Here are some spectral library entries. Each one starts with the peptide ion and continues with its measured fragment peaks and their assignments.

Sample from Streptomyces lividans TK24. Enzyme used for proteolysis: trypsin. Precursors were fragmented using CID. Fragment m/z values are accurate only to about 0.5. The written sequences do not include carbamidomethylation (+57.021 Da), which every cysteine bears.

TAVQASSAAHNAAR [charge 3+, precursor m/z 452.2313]
- 145.1=42 (a2)
- 157.2=6
- 173.0=36 (b2)
- 174.1=5
- 175.1=12 (y1)
- 227.0=22
- 228.2=17
- 251.4=8
- 254.5=15
- 272.1=33 (b3)
- 273.3=10
- 280.0=6
- 282.6=15
- 284.6=9 (y5++)
- 290.2=8
- 298.9=5
- 337.3=6
- 338.8=9
- 366.3=7
- 372.2=7
- 379.5=6
- 383.7=8
- 384.5=6
- 386.3=8
- 389.7=10
- 390.7=12
- 394.4=9 (b9++)
- 395.4=10
- 400.0=11 (b4)
- 400.6=21
- 408.6=9
- 424.2=7
- 431.6=6
- 432.4=11
- 434.2=15
- 436.7=10
- 442.9=34 (y9++)
- 443.7=40
- 456.3=6
- 471.5=4
- 472.7=7
- 478.3=24 (y10++)
- 479.8=5
- 498.7=8
- 503.6=8
- 516.6=5
- 532.5=4
- 539.6=10
- 542.6=72 (y11++)
- 543.7=8
- 569.9=6
- 574.5=5
- 592.2=100 (y12++)
- 596.9=5
- 598.6=6
- 604.4=18
- 610.4=4
- 619.9=13
- 640.4=5
- 704.6=13
- 711.6=6
- 726.0=5
- 788.5=8
- 957.6=5
Posterior probability: 95%

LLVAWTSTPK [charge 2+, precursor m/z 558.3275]
- 171.0=4
- 199.0=17 (a2)
- 216.0=4
- 217.0=7
- 227.1=24 (b2 or y2-NH3)
- 228.3=5
- 246.1=4
- 298.6=3
- 326.3=14 (b3)
- 327.2=5
- 329.3=5
- 343.6=3
- 344.8=4
- 345.6=10 (y3)
- 346.5=6
- 348.7=4
- 359.3=3
- 360.4=100 (y6++)
- 361.5=8
- 369.1=3
- 369.8=8
- 378.5=3
- 385.5=3
- 386.6=3
- 395.4=3
- 397.4=13 (b4)
- 403.4=5
- 432.5=11 (y4)
- 438.4=8
- 445.6=7
- 467.3=5
- 471.5=6
- 484.3=6
- 489.2=4
- 498.4=4
- 507.5=4
- 530.4=7
- 533.6=14 (y5)
- 538.7=4
- 539.6=6
- 540.2=34
- 541.2=16
- 542.2=6
- 550.1=3
- 574.5=4
- 578.4=3
- 601.4=3
- 673.7=4
- 719.5=43 (y6)
- 720.4=11 (y6 isotope)
- 753.6=5 (b7-H2O)
- 754.6=8
- 772.5=4 (y7-H2O)
- 788.5=7
- 790.4=25 (y7)
- 791.5=16 (y7 isotope)
- 836.5=3
- 838.6=4
- 855.5=5
- 871.7=3
- 872.6=8
- 889.5=63 (y8)
- 890.7=17
- 940.4=3
Posterior probability: 99%

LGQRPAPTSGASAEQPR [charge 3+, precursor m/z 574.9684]
- 186.2=2
- 254.2=2 (y2-H2O)
- 272.2=16 (y2)
- 273.3=2
- 400.5=22
- 446.6=4
- 455.3=11 (b4)
- 456.5=3 (b4 isotope)
- 465.3=2
- 466.3=3
- 483.8=8
- 501.5=2
- 505.5=3
- 510.2=6
- 511.5=3
- 519.2=9 (b11++)
- 520.3=3
- 528.8=2
- 529.4=67 (y4)
- 530.4=22 (y4 isotope)
- 531.6=3
- 544.7=3
- 550.9=3 (y11++)
- 562.6=3
- 563.6=3
- 582.5=3
- 588.9=8
- 590.7=3
- 597.9=5 (b13++)
- 600.4=39 (y5)
- 601.4=18 (y5 isotope)
- 602.3=3
- 623.7=23
- 649.8=2
- 662.5=3 (b14++)
- 663.3=2
- 670.6=4
- 687.4=100 (y6)
- 688.4=31 (y6 isotope)
- 689.5=3
- 709.5=2
- 726.5=6 (b15++)
- 727.4=2
- 740.7=2
- 758.4=11 (y7)
- 759.6=9
- 763.5=4
- 797.4=7
- 798.6=3
- 803.6=3
- 815.5=17 (y8)
- 816.6=4 (y8 isotope)
- 821.5=14 (b8)
- 822.6=4 (b8 isotope)
- 868.9=2
- 884.6=4
- 890.7=2
- 902.6=4 (y9)
- 903.8=3
- 906.9=3
- 908.6=5 (b9)
- 923.7=4
- 965.7=3 (b10)
- 1036.7=5 (b11)
Posterior probability: 99%

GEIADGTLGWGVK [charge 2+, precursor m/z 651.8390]
- 209.7=8
- 229.2=9
- 244.1=12
- 258.0=9
- 267.0=13
- 272.1=15
- 300.4=32 (b3)
- 302.4=9
- 303.0=26
- 303.8=20
- 327.6=8
- 343.2=10
- 371.6=28 (b4)
- 400.4=9
- 411.7=10
- 461.4=13
- 486.5=43 (b5)
- 487.7=9
- 489.5=29 (y4)
- 498.4=8
- 510.4=8
- 514.4=10
- 531.5=8
- 546.4=100 (y5)
- 547.5=31 (y5 isotope)
- 559.4=15
- 565.4=8
- 605.1=8
- 615.4=8
- 616.3=11
- 626.5=32 (b7-H2O)
- 633.5=9
- 634.5=78
- 635.4=14
- 643.0=22 (prec-H2O++)
- 659.6=19 (y6)
- 728.6=12
- 739.6=24 (b8-H2O)
- 740.7=10 (b8-H2O isotope)
- 757.4=26
- 758.2=8
- 760.6=24 (y7)
- 761.4=9 (y7 isotope)
- 799.6=14 (y8-H2O)
- 814.7=17 (b9)
- 817.7=88 (y8)
- 818.6=26 (y8 isotope)
- 879.6=9
- 914.7=12 (y9-H2O)
- 915.9=12
- 932.8=100 (y9)
- 933.8=54 (y9 isotope)
- 982.8=18 (b10-H2O)
- 985.7=22
- 1000.5=44 (b10)
- 1001.6=12 (b10 isotope)
- 1003.7=78 (y10)
- 1004.8=39 (y10 isotope)
- 1005.9=8
- 1015.7=7
- 1116.9=13 (y11)
- 1137.9=7
- 1156.6=16 (b12)
- 1157.6=14 (b12 isotope)
Posterior probability: 99%